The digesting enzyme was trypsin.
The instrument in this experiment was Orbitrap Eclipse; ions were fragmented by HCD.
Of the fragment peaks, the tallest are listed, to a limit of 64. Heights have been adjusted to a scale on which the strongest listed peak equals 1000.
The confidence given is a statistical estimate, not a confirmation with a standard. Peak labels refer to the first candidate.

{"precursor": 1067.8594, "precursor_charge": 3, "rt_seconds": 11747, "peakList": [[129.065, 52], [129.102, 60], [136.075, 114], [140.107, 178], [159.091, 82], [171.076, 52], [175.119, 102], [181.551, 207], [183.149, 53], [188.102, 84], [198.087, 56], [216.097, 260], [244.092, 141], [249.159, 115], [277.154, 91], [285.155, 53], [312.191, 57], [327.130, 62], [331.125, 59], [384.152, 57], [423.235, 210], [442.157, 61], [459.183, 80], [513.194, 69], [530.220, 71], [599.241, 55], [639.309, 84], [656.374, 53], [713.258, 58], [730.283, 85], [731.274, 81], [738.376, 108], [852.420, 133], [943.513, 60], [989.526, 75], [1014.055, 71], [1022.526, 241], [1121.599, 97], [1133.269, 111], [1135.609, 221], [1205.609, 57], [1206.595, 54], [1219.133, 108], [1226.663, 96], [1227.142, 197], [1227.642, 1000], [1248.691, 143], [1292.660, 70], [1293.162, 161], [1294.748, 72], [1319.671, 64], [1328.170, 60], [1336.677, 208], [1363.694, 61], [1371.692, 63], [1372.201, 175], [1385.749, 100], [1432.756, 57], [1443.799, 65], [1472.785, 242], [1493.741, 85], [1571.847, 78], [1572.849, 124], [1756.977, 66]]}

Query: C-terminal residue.
Arginine, R.

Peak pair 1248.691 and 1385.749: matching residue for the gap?
Gap 137.058: histidine (H), residue mass 137.059.

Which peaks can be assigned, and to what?
| m/z | ion |
|---|---|
| 175.12 | y1+ +R |
| 423.24 | y3+ +FT |
| 639.31 | y5+ +TD |
| 738.38 | y6+ +V |
| 852.42 | y7+ +N |
| 1022.53 | y9+ +GI |
| 1135.61 | y10+ +L |
| 1248.69 | y11+ +L |
| 1385.75 | y12+ +H |
| 1472.79 | y13+ +S |
| 1571.85 | y14+ +V |
| 1756.98 | y15+ +K[+57.0215] |
| 1014.06 | y18++ +AAQ |
| 1121.60 | y20++ +NT |
| 1227.64 | y22++ +PD |
| 1293.16 | y23++ +M |
| 1336.68 | y24++ +S |
| 1372.20 | y25++ +A |
| 1493.74 | y27++ +DQ |
| 216.10 | b2+ +NT |
| 331.13 | b3+ +D |
| 459.18 | b4+ +Q |
| 530.22 | b5+ +A |
| 1219.13 | y22-NH3++ |
| 1328.17 | y24-NH3++ |
| 198.09 | b2-H2O+ |
| 442.16 | b4-NH3+ |
| 513.19 | b5-NH3+ |
| 599.24 | b6-H2O+ |
| 730.28 | b7-H2O+ |
| 188.10 | a2+ |
| 244.09 | int. DQ |
| 285.16 | int. GIN |
| 327.13 | int. PDN |
| 1572.85 | y14+ 13C |

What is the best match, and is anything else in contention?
{"NTDQASMPDNTAAQK[+57.0215]VSHLLGINVTDFTR": 0.90}

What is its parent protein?
Myosin-9 (MYH9, P35579, Homo sapiens), residues 359 to 387.

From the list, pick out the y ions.
y1, y3, y5, y6, y7, y9, y10, y11, y12, y13, y14, y15, y18, y20, y22, y23, y24, y25 and y27.

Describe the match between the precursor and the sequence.
Error +1.4 ppm vs. calculated m/z 1067.8580.

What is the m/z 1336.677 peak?
m/z 1336.677: y24++, the last 24 residues (SMPDNTAAQKVSHLLGINVTDFTR), charge 2+.